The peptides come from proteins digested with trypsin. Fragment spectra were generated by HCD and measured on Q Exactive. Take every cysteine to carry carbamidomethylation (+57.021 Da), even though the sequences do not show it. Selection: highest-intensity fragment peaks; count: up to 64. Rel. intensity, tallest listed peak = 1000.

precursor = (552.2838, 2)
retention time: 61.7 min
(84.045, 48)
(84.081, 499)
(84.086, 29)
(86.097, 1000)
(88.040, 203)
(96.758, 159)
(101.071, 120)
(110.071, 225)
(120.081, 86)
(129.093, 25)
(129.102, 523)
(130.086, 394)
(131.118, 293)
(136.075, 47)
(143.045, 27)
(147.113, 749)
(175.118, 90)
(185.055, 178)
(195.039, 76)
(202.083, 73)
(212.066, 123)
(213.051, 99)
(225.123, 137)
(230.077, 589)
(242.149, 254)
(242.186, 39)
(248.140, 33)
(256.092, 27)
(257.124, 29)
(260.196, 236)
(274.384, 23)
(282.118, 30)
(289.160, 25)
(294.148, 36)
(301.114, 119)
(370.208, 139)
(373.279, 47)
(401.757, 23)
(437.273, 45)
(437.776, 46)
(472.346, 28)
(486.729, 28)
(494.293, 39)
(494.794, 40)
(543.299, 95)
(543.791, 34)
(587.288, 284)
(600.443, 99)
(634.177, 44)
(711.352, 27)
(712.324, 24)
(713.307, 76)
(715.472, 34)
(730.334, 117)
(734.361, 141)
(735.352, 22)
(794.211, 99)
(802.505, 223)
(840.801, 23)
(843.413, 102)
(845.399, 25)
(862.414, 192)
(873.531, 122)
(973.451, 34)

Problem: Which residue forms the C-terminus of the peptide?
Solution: Arginine, written R.

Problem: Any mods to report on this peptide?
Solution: No, none.

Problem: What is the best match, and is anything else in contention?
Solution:
#1 LQQFPNSNR [secure]

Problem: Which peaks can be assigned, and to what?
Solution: 86.097 [imm. L/I], 587.288 [y5], 242.149 [b2], 862.414 [y7], 734.361 [y6], 370.208 [b3], 225.123 [b2-NH3], 101.071 [imm. Q], 175.118 [y1], 120.081 [imm. F], 84.045 [imm. Q-NH3], 294.148 [y5++], 973.451 [y8-NH3], 486.729 [y8-H2O++], 711.352 [b6-NH3], 289.160 [y2]
Likely also present: DNASDKVIIK (2+, m/z 551.81): 147.113 [y1], 230.077 [b2], 260.196 [y2], 301.114 [b3], 373.279 [y3], 472.346 [y4], 600.443 [y5], 715.472 [y6], 730.334 [b7], 802.505 [y7], 843.413 [b8]